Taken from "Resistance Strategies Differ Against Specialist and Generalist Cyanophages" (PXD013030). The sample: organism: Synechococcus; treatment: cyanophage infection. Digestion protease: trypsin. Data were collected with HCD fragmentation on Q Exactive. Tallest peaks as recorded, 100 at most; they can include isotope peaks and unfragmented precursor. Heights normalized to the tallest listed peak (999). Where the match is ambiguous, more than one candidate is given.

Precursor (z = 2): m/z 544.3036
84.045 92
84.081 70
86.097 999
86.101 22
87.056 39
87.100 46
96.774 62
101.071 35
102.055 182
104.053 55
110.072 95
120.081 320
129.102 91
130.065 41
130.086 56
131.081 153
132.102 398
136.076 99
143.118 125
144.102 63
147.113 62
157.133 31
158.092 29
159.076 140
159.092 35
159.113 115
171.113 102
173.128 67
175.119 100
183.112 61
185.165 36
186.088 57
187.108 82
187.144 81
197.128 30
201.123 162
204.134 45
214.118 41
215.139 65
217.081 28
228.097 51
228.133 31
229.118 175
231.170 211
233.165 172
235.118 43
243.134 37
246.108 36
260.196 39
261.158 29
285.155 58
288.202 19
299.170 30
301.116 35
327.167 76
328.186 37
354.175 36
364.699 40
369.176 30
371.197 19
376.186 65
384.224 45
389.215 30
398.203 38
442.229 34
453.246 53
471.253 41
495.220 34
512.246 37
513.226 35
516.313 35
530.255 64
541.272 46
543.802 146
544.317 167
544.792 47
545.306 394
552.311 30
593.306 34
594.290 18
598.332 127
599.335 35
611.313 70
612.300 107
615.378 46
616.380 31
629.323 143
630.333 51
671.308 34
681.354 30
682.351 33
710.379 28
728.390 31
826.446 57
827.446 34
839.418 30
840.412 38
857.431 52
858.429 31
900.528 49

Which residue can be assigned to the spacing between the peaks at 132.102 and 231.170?
That is a gap of 99.068, so it matches valine (V) (residue mass 99.068).

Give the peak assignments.
132.102	y1
231.170	y2
159.076	b2
246.108	b3
530.255	b6
629.323	b7
728.390	b8
857.431	b9
228.097	b3-H2O
327.167	b4-H2O
398.203	b5-H2O
512.246	b6-H2O
513.226	b6-NH3
611.313	b7-H2O
612.300	b7-NH3
710.379	b8-H2O
839.418	b9-H2O
840.412	b9-NH3
131.081	a2
285.155	int VAN
328.186	int VVE
384.224	int VANV
442.229	int NVVE
84.045	Imm-E-H2O
86.097	Imm-L/I
87.056	Imm-N
102.055	Imm-E
87.100	Imm-L/I iso1
630.333	b7 iso1
858.429	b9 iso1

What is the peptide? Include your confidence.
{"SASVANVVEVL": 0.99}

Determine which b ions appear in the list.
b2, b3, b6, b7, b8 and b9.

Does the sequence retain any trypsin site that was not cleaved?
Missed sites: 0.

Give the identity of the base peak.
At m/z 86.097: Imm-L/I, corresponding to the immonium ion of leucine or isoleucine.

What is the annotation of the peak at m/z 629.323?
The peak at m/z 629.323 is the ion b7, which here means the first 7 residues (SASVANV), charge 1+.